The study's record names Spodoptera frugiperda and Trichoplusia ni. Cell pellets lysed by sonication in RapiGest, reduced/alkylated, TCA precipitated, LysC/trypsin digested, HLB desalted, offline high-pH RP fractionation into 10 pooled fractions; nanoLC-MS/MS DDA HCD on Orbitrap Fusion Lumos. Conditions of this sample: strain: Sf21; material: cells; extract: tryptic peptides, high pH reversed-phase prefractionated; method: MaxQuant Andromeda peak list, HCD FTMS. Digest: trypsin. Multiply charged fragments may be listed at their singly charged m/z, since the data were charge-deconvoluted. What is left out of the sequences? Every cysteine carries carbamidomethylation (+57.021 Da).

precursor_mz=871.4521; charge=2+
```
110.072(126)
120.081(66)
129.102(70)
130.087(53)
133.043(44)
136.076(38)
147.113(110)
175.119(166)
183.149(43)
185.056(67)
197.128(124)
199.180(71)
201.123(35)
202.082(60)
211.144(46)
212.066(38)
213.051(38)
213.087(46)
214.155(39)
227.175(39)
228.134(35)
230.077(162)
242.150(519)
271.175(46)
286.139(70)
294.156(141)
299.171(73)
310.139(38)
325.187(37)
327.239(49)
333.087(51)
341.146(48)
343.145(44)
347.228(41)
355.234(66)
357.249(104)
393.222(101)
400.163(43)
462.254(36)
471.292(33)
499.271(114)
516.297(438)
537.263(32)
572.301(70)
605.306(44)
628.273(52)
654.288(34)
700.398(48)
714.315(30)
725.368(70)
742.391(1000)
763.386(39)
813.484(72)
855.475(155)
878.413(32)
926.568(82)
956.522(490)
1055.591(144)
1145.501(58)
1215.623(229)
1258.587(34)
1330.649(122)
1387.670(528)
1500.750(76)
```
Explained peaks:
175.119,y1
516.297,y4
742.391,y6
855.475,y7
956.522,y8
1055.591,y9
1215.623,y10
1330.649,y11
1387.670,y12
1500.750,y13
242.150,b3
355.234,b4
499.271,y4-NH3
725.368,y6-NH3
214.155,a3
327.239,a4
183.149,int IP-CO
199.180,int II-CO
201.123,int VT
211.144,int IP
227.175,int II
286.139,int IGD
333.087,int GDC
133.043,imm(C(cam))
Assignment: GAIIGDCVTIPEPLMR
Probability correct: 99%
Monoisotopic mass: 1740.8903 Da
Precursor mass error: -0.4 ppm
Share of listed intensity explained: 65%
Residues whose order the peaks leave open: G1-I3, P11-E12, P13-M15